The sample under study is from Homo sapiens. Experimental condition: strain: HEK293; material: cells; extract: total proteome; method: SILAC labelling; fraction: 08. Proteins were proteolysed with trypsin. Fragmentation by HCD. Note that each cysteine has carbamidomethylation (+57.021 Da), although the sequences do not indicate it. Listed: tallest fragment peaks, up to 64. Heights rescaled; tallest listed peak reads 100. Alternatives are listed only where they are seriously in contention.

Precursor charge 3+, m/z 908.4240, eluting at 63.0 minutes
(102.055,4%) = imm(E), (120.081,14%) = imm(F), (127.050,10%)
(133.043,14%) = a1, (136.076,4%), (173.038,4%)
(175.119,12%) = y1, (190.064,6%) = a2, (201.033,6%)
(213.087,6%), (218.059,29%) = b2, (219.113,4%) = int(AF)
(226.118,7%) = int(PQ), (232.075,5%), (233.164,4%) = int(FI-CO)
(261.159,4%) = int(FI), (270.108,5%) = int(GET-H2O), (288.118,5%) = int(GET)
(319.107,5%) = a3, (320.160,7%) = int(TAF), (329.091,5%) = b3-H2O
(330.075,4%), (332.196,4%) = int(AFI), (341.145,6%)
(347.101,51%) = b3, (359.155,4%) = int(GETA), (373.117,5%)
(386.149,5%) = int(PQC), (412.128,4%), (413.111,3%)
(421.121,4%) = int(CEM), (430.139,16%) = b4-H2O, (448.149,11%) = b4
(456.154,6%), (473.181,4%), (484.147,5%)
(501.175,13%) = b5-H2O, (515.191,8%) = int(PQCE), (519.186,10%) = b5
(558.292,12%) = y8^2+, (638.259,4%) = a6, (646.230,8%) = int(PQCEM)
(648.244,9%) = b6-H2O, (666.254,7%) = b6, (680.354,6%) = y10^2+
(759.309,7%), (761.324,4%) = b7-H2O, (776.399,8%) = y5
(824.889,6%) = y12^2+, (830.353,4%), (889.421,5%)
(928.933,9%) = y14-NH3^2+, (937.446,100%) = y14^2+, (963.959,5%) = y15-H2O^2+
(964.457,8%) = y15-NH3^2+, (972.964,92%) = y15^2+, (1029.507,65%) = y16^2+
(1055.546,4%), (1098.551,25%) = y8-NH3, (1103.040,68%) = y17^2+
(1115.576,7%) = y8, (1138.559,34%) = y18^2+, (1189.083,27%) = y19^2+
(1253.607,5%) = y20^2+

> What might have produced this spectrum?
CGETAFIAPQCEMIPIEWVCRR
Confidence: confident

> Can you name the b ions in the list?
b2, b3, b4, b5 and b6.

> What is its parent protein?
Bifunctional phosphoribosylaminoimidazole carboxylase/phosphoribosylaminoimidazole succinocarboxamide synthetase (PAICS, P22234), residues 81 to 102.